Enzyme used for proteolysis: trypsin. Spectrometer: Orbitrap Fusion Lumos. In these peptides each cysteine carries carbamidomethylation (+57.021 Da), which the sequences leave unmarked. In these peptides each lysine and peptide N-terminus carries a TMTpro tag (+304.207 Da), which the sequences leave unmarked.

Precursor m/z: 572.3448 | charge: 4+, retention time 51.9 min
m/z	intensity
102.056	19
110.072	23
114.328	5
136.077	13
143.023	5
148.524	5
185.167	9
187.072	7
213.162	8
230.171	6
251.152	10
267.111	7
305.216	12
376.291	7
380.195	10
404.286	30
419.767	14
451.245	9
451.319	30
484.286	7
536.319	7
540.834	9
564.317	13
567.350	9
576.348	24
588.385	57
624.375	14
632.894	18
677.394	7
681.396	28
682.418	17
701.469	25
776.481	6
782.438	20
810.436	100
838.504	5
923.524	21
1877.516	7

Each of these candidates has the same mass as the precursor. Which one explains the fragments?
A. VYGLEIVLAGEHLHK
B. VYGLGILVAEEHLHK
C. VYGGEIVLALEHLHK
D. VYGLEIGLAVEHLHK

Answer: C (VYGGEIVLALEHLHK). b and y ions matched in the spectrum: 8 for A, 8 for B, 15 for C and 8 for D.

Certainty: 0.99
Marked peaks: 102.056 = imm. E | 110.072 = imm. H | 136.077 = imm. Y | 185.167 = IV-28 internal | 187.072 = GE internal | 213.162 = IV internal | 251.152 = HL internal | 267.111 = EH internal | 305.216 = cleaved tag | 376.291 = a1 | 380.195 = LEH internal | 404.286 = b1 | 419.767 = y4^2+ | 451.319 = y1 | 484.286 = y5^2+ | 540.834 = y6^2+ | 567.350 = b2 | 576.348 = y7^2+ | 588.385 = y2 | 624.375 = b3 | 632.894 = y8^2+ | 681.396 = b4 | 682.418 = y9^2+ | 701.469 = y3 | 782.438 = a5 | 810.436 = b5 | 923.524 = b6